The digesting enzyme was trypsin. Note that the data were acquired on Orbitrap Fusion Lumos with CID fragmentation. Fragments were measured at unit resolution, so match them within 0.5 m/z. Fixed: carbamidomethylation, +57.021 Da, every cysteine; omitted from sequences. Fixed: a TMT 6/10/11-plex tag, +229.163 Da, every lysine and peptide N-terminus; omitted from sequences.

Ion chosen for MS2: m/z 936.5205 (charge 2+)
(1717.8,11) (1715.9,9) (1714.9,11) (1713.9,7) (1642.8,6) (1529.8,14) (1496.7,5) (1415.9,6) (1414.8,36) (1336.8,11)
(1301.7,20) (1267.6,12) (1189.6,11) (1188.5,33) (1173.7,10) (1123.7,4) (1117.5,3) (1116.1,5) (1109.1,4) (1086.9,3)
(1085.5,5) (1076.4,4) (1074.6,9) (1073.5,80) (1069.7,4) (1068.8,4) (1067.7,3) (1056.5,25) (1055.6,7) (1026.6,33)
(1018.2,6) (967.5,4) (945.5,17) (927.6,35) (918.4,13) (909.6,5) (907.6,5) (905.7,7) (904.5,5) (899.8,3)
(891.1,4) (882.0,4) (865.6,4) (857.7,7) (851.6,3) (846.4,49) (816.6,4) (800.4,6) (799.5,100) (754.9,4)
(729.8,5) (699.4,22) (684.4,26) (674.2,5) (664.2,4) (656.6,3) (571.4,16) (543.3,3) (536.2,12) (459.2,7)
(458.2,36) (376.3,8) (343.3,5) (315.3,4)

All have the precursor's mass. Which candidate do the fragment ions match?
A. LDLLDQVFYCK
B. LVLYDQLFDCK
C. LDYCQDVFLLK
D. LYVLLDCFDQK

Choice A (LDLLDQVFYCK). For the b and y ions, the match counts are 20 for A, 7 for B, 8 for C and 6 for D.

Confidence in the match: 99%
Identified fragments:
a1+ 315.3
b1+ 343.3
y1+ 376.3
b2+ 458.2
b2+ 13C 459.2
y2+ 536.2
a3+ 543.3
b3+ 571.4
a4+ 656.6
b4+ 684.4
y3+ 699.4
b5+ 799.5
b5+ 13C 800.4
y4+ 846.4
b6-H2O+ 909.6
precursor-H2O++ 927.6
y5+ 945.5
b7+ 1026.6
y6-H2O+ 1055.6
y6-NH3+ 1056.5
y6+ 1073.5
y6+ 13C 1074.6
b8+ 1173.7
y7+ 1188.5
y7+ 13C 1189.6
y8+ 1301.7
b9+ 1336.8
y9+ 1414.8
y9+ 13C 1415.9
b10+ 1496.7
y10+ 1529.8